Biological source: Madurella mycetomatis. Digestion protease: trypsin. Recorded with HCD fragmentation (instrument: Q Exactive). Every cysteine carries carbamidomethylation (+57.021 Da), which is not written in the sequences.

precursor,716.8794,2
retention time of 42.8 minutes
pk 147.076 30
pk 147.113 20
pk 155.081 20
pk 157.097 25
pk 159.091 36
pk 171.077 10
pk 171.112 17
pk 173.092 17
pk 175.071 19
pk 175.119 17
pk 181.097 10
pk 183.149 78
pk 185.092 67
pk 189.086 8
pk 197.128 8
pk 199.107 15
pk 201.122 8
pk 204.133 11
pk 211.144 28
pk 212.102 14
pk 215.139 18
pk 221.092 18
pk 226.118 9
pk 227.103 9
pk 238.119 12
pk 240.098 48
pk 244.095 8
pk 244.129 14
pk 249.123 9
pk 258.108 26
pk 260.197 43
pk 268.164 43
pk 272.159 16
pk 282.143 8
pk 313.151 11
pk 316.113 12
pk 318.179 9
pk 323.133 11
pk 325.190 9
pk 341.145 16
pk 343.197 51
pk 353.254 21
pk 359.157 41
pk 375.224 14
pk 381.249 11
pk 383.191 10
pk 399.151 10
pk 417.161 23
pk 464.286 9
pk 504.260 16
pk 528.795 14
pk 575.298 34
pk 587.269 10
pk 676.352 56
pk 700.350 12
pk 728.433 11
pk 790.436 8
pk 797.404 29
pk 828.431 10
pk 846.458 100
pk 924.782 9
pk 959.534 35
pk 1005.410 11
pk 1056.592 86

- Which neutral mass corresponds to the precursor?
  1431.744 Da [(m/z − 1.00728) × 2].

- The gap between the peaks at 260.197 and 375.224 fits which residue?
  It works out to 115.027, which fits aspartate (D) (residue mass 115.027).

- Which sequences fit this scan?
  SSTTPIGITAEDLK
Probability correct: 99%
Alternatives: none found

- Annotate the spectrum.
  147.11 y1, 260.20 y2, 375.22 y3, 504.26 y4, 575.30 y5, 676.35 y6, 846.46 y8, 959.53 y9, 1056.59 y10, 528.80 y10++, 175.07 b2, 828.43 y8-H2O, 258.11 b3-H2O, 359.16 b4-H2O, 147.08 a2, 268.16 int PIG, 272.16 int GIT, 316.11 int AED, 343.20 int GITA, 381.25 int PIGI, 417.16 int TAED

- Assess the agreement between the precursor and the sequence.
  From the calculated m/z, 716.8801, an error of -1.0 ppm follows.

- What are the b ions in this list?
  b2.

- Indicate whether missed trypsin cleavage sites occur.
  There are none.